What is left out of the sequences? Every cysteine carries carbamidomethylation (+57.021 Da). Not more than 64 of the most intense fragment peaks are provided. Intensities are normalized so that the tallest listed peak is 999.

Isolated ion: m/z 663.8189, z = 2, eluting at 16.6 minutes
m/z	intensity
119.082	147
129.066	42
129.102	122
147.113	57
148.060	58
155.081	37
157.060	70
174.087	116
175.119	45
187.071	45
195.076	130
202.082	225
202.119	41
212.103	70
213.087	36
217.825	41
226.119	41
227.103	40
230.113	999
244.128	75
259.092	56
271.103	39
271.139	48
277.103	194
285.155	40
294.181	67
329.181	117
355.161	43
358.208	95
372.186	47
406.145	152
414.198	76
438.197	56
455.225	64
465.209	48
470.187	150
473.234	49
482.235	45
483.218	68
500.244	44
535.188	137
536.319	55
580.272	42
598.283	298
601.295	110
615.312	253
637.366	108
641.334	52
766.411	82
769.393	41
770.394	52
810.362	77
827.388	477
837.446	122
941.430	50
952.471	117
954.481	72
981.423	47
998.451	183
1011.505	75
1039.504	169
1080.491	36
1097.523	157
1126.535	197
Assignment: TQVGNPEGADKPN (0.99)
PTMs: none; Formula: C54H87N17O22; Calculated monoisotopic mass: 1325.6212 Da; From protein: Fructose-bisphosphate aldolase (A0A0F7SJ72); Peptide ends: one end was not made by the enzyme; Order not fixed by the main ion series: T1-Q2, P6-E7, G8-A9, P12-N13
Peaks accounted for:
358.208: y3+
473.234: y4+
601.295: y6+
827.388: y8+
414.198: y8++
941.430: y9+
998.451: y10+
230.113: b2+
329.181: b3+
500.244: b5+
1097.523: b11+
455.225: y4-H2O+
810.362: y8-NH3+
981.423: y10-NH3+
212.103: b2-H2O+
213.087: b2-NH3+
482.235: b5-H2O+
483.218: b5-NH3+
580.272: b6-NH3+
1080.491: b11-NH3+
202.119: a2+
129.066: internal-GA
187.071: internal-EG
227.103: internal-PE
244.128: internal-DK
271.139: internal-VGN
285.155: internal-QVG
355.161: internal-PEGA
372.186: internal-GADK
470.187: internal-PEGAD
598.283: internal-PEGADK

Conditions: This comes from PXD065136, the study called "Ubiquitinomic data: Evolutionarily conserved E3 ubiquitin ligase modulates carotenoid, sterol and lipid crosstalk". The biological material was derived from Phaffia rhodozyma. The peptides come from proteins digested with trypsin. Instrument: Q Exactive HF-X (fragmentation by HCD).